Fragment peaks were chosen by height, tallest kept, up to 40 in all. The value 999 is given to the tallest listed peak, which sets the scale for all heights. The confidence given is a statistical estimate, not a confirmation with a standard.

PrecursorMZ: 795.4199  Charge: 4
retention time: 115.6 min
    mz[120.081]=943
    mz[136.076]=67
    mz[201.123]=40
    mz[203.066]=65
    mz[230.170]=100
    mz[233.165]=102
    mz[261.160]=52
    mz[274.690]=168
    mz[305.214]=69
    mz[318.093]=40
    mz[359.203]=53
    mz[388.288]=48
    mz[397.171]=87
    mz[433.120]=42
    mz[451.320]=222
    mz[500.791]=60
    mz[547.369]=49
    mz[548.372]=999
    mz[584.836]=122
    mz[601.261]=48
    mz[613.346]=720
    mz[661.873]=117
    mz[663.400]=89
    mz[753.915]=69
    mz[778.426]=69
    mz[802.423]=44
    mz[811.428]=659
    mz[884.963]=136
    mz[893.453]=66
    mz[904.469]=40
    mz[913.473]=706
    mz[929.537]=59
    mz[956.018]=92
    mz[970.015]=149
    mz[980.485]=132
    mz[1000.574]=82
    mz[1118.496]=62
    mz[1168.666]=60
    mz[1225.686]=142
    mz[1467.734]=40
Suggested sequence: [TMTpro]-ERIPEAPAGPPSDFGLFLSDDDPK[TMTpro]
Confidence: 99%
Formula: C131[13C]14H222N30[15N]4O45
Error: +0.8 ppm
Bond coverage: 16 of 23
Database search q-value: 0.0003
Source protein: Talin-1 (TLN1, Q9Y490)
Position in protein: 34-57
Order not shown by the fragments: E1-E5, P7-A8, P11-S12, F17-L18
Fragment ions: y2 = 548.37 | immonium F = 120.08 | b9++ = 613.35 | b15++ = 913.47 | b13++ = 811.43 | y1 = 451.32 | y2++ = 274.69 | b16++ = 970.02 | b9 = 1225.69 | b14++ = 884.96 | y6 = 980.49 | b8++ = 584.84 | b10++ = 661.87 | internal LF-CO = 233.17 | y3 = 663.40 | internal PPSD = 397.17 | b6 = 1000.57 | intact tag = 305.21 | y4 = 778.43 | b12++ = 753.92 | y5 = 893.45 | internal SD = 203.07 | b6++ = 500.79 | b8 = 1168.67 | b5 = 929.54 | internal LF = 261.16 | internal PPSDFG = 601.26 | b13-H2O++ = 802.42 | internal SDDD = 433.12 | internal SDD = 318.09 | b15-H2O++ = 904.47 | internal LS = 201.12

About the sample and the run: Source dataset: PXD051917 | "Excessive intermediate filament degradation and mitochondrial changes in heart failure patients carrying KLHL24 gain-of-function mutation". The sample was obtained from Homo sapiens. Protease used: trypsin. Instrument: Orbitrap Exploris 480; fragmentation: HCD.